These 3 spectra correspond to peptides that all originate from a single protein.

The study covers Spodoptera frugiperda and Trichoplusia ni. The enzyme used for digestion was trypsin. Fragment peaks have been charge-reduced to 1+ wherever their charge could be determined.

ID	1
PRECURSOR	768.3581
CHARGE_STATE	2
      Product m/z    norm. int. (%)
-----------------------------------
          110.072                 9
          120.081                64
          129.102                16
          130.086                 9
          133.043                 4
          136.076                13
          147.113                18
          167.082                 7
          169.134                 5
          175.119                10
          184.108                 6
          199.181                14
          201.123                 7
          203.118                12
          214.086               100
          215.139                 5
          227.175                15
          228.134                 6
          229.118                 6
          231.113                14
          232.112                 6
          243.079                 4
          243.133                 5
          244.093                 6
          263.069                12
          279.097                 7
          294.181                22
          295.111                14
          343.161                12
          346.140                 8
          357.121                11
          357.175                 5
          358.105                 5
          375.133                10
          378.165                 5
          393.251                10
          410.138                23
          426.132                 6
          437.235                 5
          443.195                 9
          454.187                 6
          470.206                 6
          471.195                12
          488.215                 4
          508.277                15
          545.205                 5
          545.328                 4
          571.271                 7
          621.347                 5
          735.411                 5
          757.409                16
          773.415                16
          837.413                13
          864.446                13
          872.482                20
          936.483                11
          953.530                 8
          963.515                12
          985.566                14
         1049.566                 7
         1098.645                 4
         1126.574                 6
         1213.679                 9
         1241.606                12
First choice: FM(ox)DYVENIDVFK, 0.99
Matched peaks: imm(F) = 120.081, y1-H2O = 129.102, y1-NH3 = 130.086, imm(Y) = 136.076, y1 = 147.113, b2-CH4SO = 231.113, y2 = 294.181, b2 = 295.111, internal-VEN = 343.161, b3-CH4SO = 346.140, internal-ENI = 357.175, internal-DYV = 378.165, y3 = 393.251, b3 = 410.138, internal-M(ox)DY = 426.132, y4 = 508.277, y6 = 735.411, y7 = 864.446, y8 = 963.515, y9 = 1126.574, y10 = 1241.606

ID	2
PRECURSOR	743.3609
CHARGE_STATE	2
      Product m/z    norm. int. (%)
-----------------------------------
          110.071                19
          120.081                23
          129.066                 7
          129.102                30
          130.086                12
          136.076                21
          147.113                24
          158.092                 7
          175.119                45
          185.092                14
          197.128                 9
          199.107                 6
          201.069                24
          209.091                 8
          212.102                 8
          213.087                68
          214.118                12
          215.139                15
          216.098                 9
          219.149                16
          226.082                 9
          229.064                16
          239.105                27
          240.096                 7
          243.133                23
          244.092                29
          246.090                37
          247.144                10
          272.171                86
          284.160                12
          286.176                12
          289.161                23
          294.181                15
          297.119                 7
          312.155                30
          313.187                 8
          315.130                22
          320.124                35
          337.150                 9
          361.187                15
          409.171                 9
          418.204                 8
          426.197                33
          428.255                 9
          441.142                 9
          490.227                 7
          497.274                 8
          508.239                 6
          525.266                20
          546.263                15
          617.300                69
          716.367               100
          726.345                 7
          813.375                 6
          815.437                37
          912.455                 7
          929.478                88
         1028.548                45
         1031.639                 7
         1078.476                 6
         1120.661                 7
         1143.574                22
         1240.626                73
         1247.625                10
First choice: MNPDVNVVAQENR, 0.99
Matched peaks: y1-NH3 = 158.092, y1 = 175.119, internal-PD-CO = 185.092, internal-NP = 212.102, internal-PD = 213.087, internal-VN = 214.118, internal-EN-CO = 216.098, internal-EN-H2O = 226.082, b2-NH3 = 229.064, internal-EN = 244.092, b2 = 246.090, y2 = 289.161, internal-PDV = 312.155, internal-VNV = 313.187, y3 = 418.204, internal-NPDV = 426.197, b4-NH3 = 441.142, internal-PDVNV = 525.266, y4 = 546.263, y5 = 617.300, y6 = 716.367, y7 = 815.437, y8-NH3 = 912.455, y8 = 929.478, y9 = 1028.548, y10 = 1143.574, y11 = 1240.626

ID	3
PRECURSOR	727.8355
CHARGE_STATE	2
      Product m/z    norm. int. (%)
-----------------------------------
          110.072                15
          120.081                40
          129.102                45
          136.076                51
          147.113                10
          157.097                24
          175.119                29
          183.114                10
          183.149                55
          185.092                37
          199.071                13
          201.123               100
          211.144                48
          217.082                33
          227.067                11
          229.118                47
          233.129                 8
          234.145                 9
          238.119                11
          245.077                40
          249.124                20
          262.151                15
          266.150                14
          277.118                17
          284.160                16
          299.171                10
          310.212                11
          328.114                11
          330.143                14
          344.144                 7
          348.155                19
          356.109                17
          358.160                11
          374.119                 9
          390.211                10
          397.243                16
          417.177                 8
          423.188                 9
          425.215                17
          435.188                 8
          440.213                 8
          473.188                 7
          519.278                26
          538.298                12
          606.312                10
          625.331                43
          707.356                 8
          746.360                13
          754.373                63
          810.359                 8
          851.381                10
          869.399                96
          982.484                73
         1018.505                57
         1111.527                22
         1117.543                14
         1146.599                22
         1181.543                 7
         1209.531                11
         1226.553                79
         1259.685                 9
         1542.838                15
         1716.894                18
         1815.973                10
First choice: VEDEIDESLYSR, 0.99
Matched peaks: imm(Y) = 136.076, y1 = 175.119, internal-ES-H2O = 199.071, a2 = 201.123, internal-ES = 217.082, internal-ED-H2O = 227.067, b2 = 229.118, internal-ED = 245.077, y2 = 262.151, b3 = 344.144, internal-EDE-H2O = 356.109, internal-DEI = 358.160, internal-EDE = 374.119, y3 = 425.215, b4 = 473.188, y4 = 538.298, y5 = 625.331, y6 = 754.373, y7-H2O = 851.381, y7 = 869.399, y8 = 982.484, y9 = 1111.527, y10-NH3 = 1209.531, y10 = 1226.553

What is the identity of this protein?
E1 ubiquitin-activating enzyme (LOC118269427, A0A2H1X2R9, Spodoptera frugiperda).

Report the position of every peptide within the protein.
VEDEIDESLYSR (39-50), FMDYVENIDVFK (351-362), MNPDVNVVAQENR (528-540).

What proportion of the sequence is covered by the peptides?
4% of the sequence (37 out of 1040 residues).